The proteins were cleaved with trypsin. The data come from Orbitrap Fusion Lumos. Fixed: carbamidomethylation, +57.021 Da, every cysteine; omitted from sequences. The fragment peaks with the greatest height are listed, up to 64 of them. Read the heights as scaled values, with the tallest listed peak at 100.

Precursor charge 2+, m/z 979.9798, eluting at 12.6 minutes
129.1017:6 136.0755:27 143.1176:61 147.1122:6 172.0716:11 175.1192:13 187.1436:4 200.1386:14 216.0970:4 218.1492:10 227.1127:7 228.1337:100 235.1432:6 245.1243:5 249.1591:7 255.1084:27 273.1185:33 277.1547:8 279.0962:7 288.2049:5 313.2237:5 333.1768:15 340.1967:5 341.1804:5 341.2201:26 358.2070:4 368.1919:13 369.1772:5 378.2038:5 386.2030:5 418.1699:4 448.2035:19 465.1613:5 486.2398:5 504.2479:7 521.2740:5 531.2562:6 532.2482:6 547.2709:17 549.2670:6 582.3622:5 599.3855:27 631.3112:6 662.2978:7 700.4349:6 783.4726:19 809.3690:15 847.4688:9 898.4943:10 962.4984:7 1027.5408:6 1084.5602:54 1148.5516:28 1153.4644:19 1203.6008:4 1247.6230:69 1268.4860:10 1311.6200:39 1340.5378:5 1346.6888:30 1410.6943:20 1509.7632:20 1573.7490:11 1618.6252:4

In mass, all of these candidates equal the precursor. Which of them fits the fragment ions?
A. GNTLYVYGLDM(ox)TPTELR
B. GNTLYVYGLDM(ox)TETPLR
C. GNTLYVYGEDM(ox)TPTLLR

It is C, GNTLYVYGEDM(ox)TPTLLR.

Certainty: very high
Fragment assignments:
m/z 175.1192: y1
m/z 288.2049: y2
m/z 599.3855: y5
m/z 700.4349: y6
m/z 847.4688: y7
m/z 962.4984: y8
m/z 1148.5516: y10
m/z 1311.6200: y11
m/z 1410.6943: y12
m/z 1573.7490: y13
m/z 172.0716: b2
m/z 273.1185: b3
m/z 386.2030: b4
m/z 549.2670: b5
m/z 582.3622: y5-NH3
m/z 783.4726: y7-CH4SO
m/z 898.4943: y8-CH4SO
m/z 1027.5408: y9-CH4SO
m/z 1084.5602: y10-CH4SO
m/z 1247.6230: y11-CH4SO
m/z 1346.6888: y12-CH4SO
m/z 1509.7632: y13-CH4SO
m/z 255.1084: b3-H2O
m/z 368.1919: b4-H2O
m/z 369.1772: b4-NH3
m/z 531.2562: b5-H2O
m/z 631.3112: b6-NH3
m/z 245.1243: a3
m/z 358.2070: a4
m/z 521.2740: a5
m/z 378.2038: TLY internal
m/z 465.1613: YGED internal
m/z 136.0755: immonium Y